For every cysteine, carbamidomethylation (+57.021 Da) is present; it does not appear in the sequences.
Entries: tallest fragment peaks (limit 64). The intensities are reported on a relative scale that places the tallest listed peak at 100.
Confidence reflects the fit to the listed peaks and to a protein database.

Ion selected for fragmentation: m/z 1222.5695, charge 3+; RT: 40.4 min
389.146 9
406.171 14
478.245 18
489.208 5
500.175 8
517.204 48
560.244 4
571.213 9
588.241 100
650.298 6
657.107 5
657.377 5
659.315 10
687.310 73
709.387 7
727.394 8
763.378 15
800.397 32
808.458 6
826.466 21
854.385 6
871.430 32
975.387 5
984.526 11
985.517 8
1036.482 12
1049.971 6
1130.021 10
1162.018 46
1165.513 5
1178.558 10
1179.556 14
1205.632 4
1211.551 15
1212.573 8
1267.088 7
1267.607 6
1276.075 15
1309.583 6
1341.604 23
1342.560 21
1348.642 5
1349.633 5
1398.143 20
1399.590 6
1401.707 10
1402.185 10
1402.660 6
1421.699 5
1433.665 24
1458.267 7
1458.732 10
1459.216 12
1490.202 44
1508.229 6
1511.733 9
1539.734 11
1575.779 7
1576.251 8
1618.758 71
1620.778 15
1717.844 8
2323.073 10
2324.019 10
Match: (-17.03)-QYNQAVIALMEVPESETHMYGIAAGTDLGDGVM(+15.99)R 99%
Modified residues: cyclisation to pyroglutamate on the N-terminus and oxidation on M33 | Elemental formula: C157H245N41O54S3 | Monoisotopic mass: 3664.6848 Da | Matched intensity: 67% | Residues the ladder does not order: Q1-N3, P13-M19, G21-I22, G25-D27, G29-D30, G31-R34
Identified fragments:
389.146: b3
406.171: int YNQ
478.245: y4
489.208: a4
500.175: b4-NH3
517.204: b4
560.244: a5
571.213: b5-NH3
588.241: b5
650.298: y6
659.315: a6
687.310: b6
763.378: y7
800.397: b7
871.430: b8
984.526: b9
1036.482: y10
1130.021: y22-CH4SO++
1162.018: y22++
1178.558: y12
1179.556: y23-CH4SO++
1211.551: y23++
1267.088: y24-H2O++
1276.075: y24++
1341.604: y25++
1348.642: y14
1398.143: y26++
1433.665: y27++
1490.202: y28++
1511.733: y15
1539.734: y29++
2323.073: y22

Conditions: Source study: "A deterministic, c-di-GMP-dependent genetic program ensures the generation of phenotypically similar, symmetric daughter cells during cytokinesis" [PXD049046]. The material is from Myxococcus xanthus. Experimental condition: material: cells; treatment: biotin 100 µM and cephalexin 35 µg/ml; time: 4 h; medium: 1% CTT liquid medium; extract: streptavidin enrichment of biotinylated proteins, on-bead tryptic digest. Protease used: trypsin. Peptides were fragmented with HCD and the spectra were recorded on Orbitrap Exploris 480.